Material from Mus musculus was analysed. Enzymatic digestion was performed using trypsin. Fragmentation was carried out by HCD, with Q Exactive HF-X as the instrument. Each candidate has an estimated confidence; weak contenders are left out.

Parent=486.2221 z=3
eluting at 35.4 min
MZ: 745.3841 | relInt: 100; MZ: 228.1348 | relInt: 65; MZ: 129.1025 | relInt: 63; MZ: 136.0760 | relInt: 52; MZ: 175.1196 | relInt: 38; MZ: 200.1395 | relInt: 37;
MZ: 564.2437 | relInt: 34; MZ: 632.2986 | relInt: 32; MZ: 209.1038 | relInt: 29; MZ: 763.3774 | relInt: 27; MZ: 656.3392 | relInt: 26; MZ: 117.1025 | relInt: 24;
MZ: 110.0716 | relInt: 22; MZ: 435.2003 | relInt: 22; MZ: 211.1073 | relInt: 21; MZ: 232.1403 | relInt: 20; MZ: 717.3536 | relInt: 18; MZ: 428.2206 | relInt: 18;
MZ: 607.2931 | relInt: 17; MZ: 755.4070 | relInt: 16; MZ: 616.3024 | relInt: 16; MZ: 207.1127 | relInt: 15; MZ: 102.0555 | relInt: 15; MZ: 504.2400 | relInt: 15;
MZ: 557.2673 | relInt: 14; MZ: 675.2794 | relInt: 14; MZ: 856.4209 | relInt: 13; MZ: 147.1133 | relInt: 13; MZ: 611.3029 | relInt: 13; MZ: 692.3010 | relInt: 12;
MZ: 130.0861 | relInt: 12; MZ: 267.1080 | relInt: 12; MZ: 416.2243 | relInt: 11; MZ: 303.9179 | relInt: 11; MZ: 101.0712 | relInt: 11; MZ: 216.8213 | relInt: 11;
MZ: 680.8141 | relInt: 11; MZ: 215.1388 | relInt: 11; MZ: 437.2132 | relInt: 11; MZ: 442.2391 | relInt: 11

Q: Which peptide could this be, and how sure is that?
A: {"EHLGPGSSQEMER": "99%"}

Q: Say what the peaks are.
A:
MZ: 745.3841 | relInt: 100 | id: ?; MZ: 228.1348 | relInt: 65 | id: ?; MZ: 129.1025 | relInt: 63 | id: ?; MZ: 136.0760 | relInt: 52 | id: ?; MZ: 175.1196 | relInt: 38 | id: y1; MZ: 200.1395 | relInt: 37 | id: ?;
MZ: 564.2437 | relInt: 34 | id: y4; MZ: 632.2986 | relInt: 32 | id: ?; MZ: 209.1038 | relInt: 29 | id: ?; MZ: 763.3774 | relInt: 27 | id: ?; MZ: 656.3392 | relInt: 26 | id: ?; MZ: 117.1025 | relInt: 24 | id: ?;
MZ: 110.0716 | relInt: 22 | id: imm H; MZ: 435.2003 | relInt: 22 | id: y3; MZ: 211.1073 | relInt: 21 | id: ?; MZ: 232.1403 | relInt: 20 | id: ?; MZ: 717.3536 | relInt: 18 | id: ?; MZ: 428.2206 | relInt: 18 | id: ?;
MZ: 607.2931 | relInt: 17 | id: ?; MZ: 755.4070 | relInt: 16 | id: ?; MZ: 616.3024 | relInt: 16 | id: ?; MZ: 207.1127 | relInt: 15 | id: ?; MZ: 102.0555 | relInt: 15 | id: a1; MZ: 504.2400 | relInt: 15 | id: ?;
MZ: 557.2673 | relInt: 14 | id: ?; MZ: 675.2794 | relInt: 14 | id: y5-NH3; MZ: 856.4209 | relInt: 13 | id: ?; MZ: 147.1133 | relInt: 13 | id: ?; MZ: 611.3029 | relInt: 13 | id: ?; MZ: 692.3010 | relInt: 12 | id: y5;
MZ: 130.0861 | relInt: 12 | id: ?; MZ: 267.1080 | relInt: 12 | id: b2; MZ: 416.2243 | relInt: 11 | id: ?; MZ: 303.9179 | relInt: 11 | id: ?; MZ: 101.0712 | relInt: 11 | id: imm Q; MZ: 216.8213 | relInt: 11 | id: ?;
MZ: 680.8141 | relInt: 11 | id: ?; MZ: 215.1388 | relInt: 11 | id: ?; MZ: 437.2132 | relInt: 11 | id: b4; MZ: 442.2391 | relInt: 11 | id: ?